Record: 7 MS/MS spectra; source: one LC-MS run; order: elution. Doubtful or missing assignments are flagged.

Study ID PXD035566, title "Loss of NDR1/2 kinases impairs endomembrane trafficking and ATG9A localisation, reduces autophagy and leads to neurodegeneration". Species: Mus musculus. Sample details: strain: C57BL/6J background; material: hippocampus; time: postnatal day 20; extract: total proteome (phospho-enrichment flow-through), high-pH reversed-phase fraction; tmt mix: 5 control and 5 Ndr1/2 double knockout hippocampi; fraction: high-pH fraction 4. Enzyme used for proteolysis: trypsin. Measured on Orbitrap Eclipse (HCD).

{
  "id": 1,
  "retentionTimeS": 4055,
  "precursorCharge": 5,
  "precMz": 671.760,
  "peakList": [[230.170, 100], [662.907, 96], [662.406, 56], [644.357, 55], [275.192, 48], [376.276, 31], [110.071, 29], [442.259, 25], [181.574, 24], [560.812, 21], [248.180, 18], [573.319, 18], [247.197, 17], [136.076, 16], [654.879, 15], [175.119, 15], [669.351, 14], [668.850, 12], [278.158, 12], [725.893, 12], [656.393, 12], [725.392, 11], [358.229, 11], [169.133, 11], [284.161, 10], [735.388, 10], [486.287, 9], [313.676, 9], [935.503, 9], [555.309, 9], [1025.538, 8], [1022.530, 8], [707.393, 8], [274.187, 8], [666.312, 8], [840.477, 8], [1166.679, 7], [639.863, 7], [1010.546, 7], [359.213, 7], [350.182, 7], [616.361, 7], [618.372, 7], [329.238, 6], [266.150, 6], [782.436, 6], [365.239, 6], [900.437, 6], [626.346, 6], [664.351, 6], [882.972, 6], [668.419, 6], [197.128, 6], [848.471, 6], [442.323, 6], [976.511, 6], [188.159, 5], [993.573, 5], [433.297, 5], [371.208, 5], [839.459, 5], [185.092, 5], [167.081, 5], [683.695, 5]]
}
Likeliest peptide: (tmt)-QQSAPVSTLYPSTSNLLTN(deam)HQHEGRK(tmt) selected as M+2, probable, 85%
Theoretical neutral mass: 3351.7577 Da | Taxon: Mus musculus
Labelled peaks: 110.07 Imm-H, 136.08 Imm-Y, 230.17 tag ion, 266.15 PVS-H2O internal, 284.16 PVS internal, 358.23 b1, 376.28 y1, 486.29 b2, 555.31 b3-H2O, 560.81 y7(2+), 573.32 b3, 616.36 a4, 626.35 b4-H2O, 644.36 b4, 668.85 y9(2+), 669.35 y9(2+) M+1, 683.70 y16(3+), 725.39 y10(2+), 725.89 y10(2+) M+1, 840.48 b6, 976.51 y15(2+), 1010.55 b8-H2O

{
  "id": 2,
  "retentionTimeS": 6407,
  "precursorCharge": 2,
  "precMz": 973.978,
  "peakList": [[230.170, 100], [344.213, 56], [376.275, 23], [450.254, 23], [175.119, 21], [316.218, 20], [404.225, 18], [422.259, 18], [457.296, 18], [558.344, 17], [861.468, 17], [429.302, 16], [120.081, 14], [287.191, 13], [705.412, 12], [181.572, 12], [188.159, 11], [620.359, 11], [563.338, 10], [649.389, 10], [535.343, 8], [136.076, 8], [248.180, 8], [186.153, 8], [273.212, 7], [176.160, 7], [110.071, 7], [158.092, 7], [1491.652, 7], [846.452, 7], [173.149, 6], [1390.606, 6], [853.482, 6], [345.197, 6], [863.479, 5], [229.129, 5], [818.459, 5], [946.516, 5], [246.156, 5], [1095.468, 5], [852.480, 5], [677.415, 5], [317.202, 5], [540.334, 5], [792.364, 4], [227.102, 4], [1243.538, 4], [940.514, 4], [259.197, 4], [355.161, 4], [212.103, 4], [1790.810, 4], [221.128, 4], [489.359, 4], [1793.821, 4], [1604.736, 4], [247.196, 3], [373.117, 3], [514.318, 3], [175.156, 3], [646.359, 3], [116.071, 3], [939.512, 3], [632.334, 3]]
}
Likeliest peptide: (tmt)-NITFFSTN(deam)C(cam)VEGTAR, probable, 95%
Theoretical neutral mass: 1945.9407 Da | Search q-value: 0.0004 | Taxon: Mus musculus
Labelled peaks: 120.08 Imm-F, 158.09 y1-NH3, 175.12 y1, 229.13 y2-NH3, 230.17 tag ion, 246.16 y2, 316.22 a1, 344.21 b1, 404.23 y4, 429.30 a2, 457.30 b2, 540.33 b3-H2O, 558.34 b3, 632.33 y6, 677.42 a4, 705.41 b4, 792.36 y7, 852.48 b5, 939.51 b6, 1095.47 y10

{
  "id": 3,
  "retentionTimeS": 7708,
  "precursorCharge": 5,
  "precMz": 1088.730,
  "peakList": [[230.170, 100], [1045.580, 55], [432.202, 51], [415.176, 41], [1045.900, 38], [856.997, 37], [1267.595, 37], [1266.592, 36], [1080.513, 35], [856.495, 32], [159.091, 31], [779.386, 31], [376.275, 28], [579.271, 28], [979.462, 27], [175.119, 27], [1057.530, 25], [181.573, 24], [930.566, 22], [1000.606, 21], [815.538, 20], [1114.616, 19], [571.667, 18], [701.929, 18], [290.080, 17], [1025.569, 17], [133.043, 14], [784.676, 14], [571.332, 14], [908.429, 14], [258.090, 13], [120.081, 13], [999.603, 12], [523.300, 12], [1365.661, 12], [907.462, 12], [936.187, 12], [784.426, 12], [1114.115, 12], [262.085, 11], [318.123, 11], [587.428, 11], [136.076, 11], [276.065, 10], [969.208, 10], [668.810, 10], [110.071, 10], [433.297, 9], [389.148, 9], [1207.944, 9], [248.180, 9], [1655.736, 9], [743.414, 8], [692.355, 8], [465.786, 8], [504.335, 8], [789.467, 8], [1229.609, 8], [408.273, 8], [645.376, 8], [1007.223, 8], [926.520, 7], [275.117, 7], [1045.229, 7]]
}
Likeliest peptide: (tmt)-K(tmt)LDDDK(tmt)PPDIC(cam)LEPREPVVNDEM(ox)C(cam)DVC(cam)EVWTAESLFPC(cam)R selected as M+2, favoured, 80%
Labelled peaks: 120.08 Imm-F, 133.04 Imm-C(cam), 159.09 Imm-W, 175.12 y1, 230.17 tag ion, 258.09 PC(cam) internal, 262.09 C(cam)E-CO internal, 276.07 C(cam)D internal, 290.08 C(cam)E internal, 318.12 y2-NH3, 389.15 DIC(cam) internal, 408.27 b3(2+), 415.18 y3-NH3, 432.20 y3, 465.79 b4(2+), 523.30 b5(2+), 571.33 b9(3+), 571.67 b9(3+) M+1, 579.27 y4, 587.43 b1, 692.36 y5, 701.93 b6(2+), 779.39 y6, 815.54 b3, 856.50 b9(2+), 857.00 b9(2+) M+1, 908.43 y7, 930.57 b4, 979.46 y8, 1045.23 b21(3+), 1080.51 y9, 1114.12 b13(2+), 1114.62 b13(2+) M+1, 1266.59 y10, 1267.60 y10 M+1, 1365.66 y11

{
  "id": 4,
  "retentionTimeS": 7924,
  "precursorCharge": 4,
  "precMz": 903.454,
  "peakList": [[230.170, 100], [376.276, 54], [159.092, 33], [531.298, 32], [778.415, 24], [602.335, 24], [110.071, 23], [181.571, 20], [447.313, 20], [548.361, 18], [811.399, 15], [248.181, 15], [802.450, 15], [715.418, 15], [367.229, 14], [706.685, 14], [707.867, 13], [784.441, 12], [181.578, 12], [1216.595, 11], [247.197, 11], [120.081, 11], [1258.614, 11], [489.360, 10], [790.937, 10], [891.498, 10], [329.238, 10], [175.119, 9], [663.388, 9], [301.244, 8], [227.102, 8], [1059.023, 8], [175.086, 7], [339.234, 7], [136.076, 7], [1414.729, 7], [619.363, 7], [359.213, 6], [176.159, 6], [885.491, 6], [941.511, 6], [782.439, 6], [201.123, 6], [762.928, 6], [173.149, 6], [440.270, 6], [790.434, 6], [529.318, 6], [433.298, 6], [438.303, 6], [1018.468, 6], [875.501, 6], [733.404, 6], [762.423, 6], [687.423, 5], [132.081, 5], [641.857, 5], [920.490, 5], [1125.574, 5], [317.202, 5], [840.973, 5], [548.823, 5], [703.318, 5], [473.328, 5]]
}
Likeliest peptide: (tmt)-K(tmt)YEFGESDLRSAC(cam)DTVDTWLDDTAK(tmt) selected as M+1, probable, 90%
Theoretical neutral mass: 3608.7913 Da | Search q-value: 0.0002 | Taxon: Mus musculus
Labelled peaks: 120.08 Imm-F, 136.08 Imm-Y, 159.09 Imm-W, 230.17 tag ion, 376.28 y1, 440.27 b3(2+), 447.31 y2, 548.36 y3, 663.39 y4, 707.87 b8(2+), 778.42 y5, 811.40 b17(3+), 891.50 y6, 1059.02 b14(2+), 1216.60 b17(2+), 1258.61 b18-NH3(2+), 1414.73 b8

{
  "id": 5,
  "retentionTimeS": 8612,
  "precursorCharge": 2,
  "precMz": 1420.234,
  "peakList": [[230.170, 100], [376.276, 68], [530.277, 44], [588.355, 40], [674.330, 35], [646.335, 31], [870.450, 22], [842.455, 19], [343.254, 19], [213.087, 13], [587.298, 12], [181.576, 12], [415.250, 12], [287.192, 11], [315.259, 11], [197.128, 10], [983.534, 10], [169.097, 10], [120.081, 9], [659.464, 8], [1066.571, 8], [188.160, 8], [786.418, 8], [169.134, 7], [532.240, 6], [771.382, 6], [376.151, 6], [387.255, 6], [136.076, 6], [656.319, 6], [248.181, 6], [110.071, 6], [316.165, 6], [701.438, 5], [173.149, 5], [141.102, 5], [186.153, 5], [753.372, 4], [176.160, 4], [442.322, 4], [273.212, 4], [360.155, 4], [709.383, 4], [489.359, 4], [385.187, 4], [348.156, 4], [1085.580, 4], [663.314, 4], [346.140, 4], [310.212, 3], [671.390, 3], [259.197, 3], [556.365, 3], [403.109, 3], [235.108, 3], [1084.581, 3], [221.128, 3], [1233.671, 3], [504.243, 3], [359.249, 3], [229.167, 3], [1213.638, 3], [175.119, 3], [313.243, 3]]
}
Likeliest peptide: (tmt)-GQDGSPVITFPDYPAFSEIPDK(tmt) selected as M+1, secure, 99%
Theoretical neutral mass: 2837.4529 Da | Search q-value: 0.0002 | Taxon: Mus musculus
Labelled peaks: 120.08 Imm-F, 136.08 Imm-Y, 141.10 PA-CO internal, 169.10 PA internal, 169.13 PV-CO internal, 197.13 PV internal, 213.09 PD internal, 230.17 tag ion, 235.11 FS internal, 259.20 a1, 287.19 b1, 310.21 PVI internal, 316.17 PAF internal, 359.25 y1-NH3, 360.16 FPD internal, 376.15 PDY internal, 376.28 y1, 387.26 a2, 415.25 b2, 530.28 b3, 532.24 PAFSE internal, 587.30 b4, 588.36 y3, 646.34 a5, 656.32 b5-H2O, 674.33 b5, 701.44 y4, 753.37 b6-H2O, 771.38 b6, 842.46 a7, 870.45 b7, 983.53 b8, 1066.57 b9-H2O, 1084.58 b9, 1085.58 b9 M+1, 1213.64 b10-H2O

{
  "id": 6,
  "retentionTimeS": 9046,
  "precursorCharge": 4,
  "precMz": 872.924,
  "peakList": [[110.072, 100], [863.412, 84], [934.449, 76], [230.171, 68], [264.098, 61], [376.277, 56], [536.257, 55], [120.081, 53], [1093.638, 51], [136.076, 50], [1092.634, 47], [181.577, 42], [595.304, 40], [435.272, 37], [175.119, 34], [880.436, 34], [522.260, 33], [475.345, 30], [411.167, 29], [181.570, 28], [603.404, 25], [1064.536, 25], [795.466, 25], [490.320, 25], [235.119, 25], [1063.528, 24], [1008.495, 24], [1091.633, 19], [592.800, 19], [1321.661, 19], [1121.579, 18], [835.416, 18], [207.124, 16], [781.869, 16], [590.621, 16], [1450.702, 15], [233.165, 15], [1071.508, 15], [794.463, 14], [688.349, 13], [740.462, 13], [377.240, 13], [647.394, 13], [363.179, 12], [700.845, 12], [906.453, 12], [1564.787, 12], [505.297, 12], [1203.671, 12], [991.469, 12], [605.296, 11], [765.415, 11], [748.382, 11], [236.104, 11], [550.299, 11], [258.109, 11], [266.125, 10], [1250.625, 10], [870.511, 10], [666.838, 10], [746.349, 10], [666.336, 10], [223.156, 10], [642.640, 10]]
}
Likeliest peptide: (tmt)-FQQDDAHIFC(cam)APHQLEAEIQGC(cam)LDFLR selected as M+1, secure, 99%
Theoretical neutral mass: 3486.6652 Da | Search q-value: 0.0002 | Taxon: Mus musculus
Labelled peaks: 110.07 Imm-H, 120.08 Imm-F, 175.12 y1, 207.12 PH-CO internal, 230.17 tag ion, 235.12 PH internal, 266.13 HQ internal, 363.18 PHQ internal, 377.24 b1, 435.27 y3, 505.30 b2, 536.26 b7(2+), 550.30 y4, 592.80 b8(2+), 666.34 b9(2+), 666.84 b9(2+) M+1, 746.35 b10(2+), 748.38 b4, 781.87 b11(2+), 835.42 a5, 863.41 b5, 880.44 y7, 906.45 a6, 934.45 b6, 991.47 y8-NH3, 1008.50 y8, 1071.51 b7, 1121.58 y9, 1250.63 y10, 1321.66 y11, 1450.70 y12

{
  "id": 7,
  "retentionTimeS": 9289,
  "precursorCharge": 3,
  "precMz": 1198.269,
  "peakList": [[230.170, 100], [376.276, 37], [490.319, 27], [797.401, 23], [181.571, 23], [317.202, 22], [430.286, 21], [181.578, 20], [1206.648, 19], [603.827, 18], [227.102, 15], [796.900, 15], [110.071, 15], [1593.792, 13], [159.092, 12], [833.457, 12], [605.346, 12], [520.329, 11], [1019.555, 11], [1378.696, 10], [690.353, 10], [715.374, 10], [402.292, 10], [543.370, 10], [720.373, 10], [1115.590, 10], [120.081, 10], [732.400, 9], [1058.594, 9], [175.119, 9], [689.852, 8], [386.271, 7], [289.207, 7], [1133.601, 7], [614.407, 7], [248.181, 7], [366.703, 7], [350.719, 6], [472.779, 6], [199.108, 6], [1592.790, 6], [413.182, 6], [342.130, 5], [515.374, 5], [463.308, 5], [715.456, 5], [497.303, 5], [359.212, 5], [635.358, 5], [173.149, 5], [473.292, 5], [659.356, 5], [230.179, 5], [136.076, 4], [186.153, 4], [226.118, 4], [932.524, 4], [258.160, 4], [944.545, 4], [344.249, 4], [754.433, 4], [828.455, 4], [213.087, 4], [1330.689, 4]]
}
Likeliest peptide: (tmt)-RQW(diox)IVFDGDVDPEWVENLNSVLDDNK(tmt), probable, 90%
Theoretical neutral mass: 3591.7887 Da | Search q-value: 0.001 | Taxon: Mus musculus
Labelled peaks: 120.08 Imm-F, 159.09 Imm-W, 199.11 PE-CO internal, 213.09 DP internal, 227.10 PE internal, 230.17 tag ion, 342.13 DPE internal, 366.70 b3(2+), 376.28 y1, 386.27 b1, 413.18 PEW internal, 472.78 b5(2+), 473.29 y2-NH3, 490.32 y2, 497.30 b2-NH3, 603.83 b7(2+), 605.35 y3, 689.85 b9(2+), 690.35 b9(2+) M+1, 715.37 b3-NH3, 720.37 y4, 732.40 b3, 796.90 b11(2+), 797.40 b11(2+) M+1, 828.46 b4-NH3, 833.46 y5, 932.52 y6, 944.55 b5, 1019.56 y7, 1115.59 y8-H2O, 1133.60 y8, 1206.65 b7, 1378.70 b9, 1592.79 b11